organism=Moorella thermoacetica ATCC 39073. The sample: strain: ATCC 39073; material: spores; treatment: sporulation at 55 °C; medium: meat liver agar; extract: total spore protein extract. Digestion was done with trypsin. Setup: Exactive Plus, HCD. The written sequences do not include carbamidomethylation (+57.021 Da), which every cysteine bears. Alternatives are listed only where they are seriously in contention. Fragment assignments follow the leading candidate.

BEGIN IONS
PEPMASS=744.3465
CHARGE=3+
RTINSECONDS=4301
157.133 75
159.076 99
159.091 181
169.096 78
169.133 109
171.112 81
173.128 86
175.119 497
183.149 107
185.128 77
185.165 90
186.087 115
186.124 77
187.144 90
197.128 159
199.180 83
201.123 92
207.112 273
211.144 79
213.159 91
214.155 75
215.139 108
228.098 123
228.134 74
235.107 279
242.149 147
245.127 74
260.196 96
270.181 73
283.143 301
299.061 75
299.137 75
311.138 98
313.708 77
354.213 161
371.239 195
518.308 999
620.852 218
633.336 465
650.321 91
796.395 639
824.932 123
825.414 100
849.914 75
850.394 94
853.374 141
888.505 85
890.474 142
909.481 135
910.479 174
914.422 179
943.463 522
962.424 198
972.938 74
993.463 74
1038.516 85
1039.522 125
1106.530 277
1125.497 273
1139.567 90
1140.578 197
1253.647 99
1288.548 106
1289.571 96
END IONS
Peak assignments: 175.12 = y1 +R | 371.24 = y3 +PV | 186.12 = y3(2+) | 518.31 = y4 +F | 633.34 = y5 +D | 796.40 = y6 +Y | 943.46 = y7 +F | 1106.53 = y8 +Y | 186.09 = b3 +GAG | 962.42 = b9 | 1125.50 = b10 +Y | 1288.55 = b11 +Y | 354.21 = y3-NH3 | 169.13 = int(PV-CO) | 197.13 = int(PV) | 245.13 = int(FP) | 283.14 = int(YF-CO) | 311.14 = int(YF) | 159.09 = Imm-W
Rank 1: GAGSPYKDWYYFYDFPVR - 0.99
Precursor neutral mass: 2230.018 Da
Order not fixed by the main ion series: G1-G3, S4-W9, P16-V17